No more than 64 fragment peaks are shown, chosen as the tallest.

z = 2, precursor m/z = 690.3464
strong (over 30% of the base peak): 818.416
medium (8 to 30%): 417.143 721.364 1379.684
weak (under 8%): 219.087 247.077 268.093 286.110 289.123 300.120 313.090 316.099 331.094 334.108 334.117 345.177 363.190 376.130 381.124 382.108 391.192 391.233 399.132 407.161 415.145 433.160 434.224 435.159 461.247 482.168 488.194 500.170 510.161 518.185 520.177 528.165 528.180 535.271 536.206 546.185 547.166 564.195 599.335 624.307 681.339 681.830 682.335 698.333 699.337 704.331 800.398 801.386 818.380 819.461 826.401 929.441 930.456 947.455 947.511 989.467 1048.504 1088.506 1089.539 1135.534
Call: KYVYQYTAESK
Match confidence: good
PTMs: none | Calculated mass: 1378.6769 Da | Mass error: +1.0 ppm | Bonds covered: 7 of 10 | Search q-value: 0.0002 | Measured neutral mass: 1378.678 Da
Fragment matches:
345.177: y3-H2O
363.190: y3
391.233: b3
434.224: y4
535.271: y5
681.339: prec-H2O 2+
681.830: prec-NH3 2+
682.335: prec-NH3 2+ isotope
698.333: y6
826.401: y7
929.441: b7-NH3
989.467: y8
1088.506: y9
1379.684: prec
Likely interfering peptide: MDSTEPPYSQAR (2+), giving b2 247.077, b3 334.108, y4 461.247, b5 564.195, y5 624.307, y6 721.364, y7 818.416, y8 947.455, y9 1048.504, y10 1135.534

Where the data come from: Conditions of this sample: extract: PBS wash with protease inhibitors. Protease used: trypsin. The experiment used timsTOF Pro as its mass spectrometer.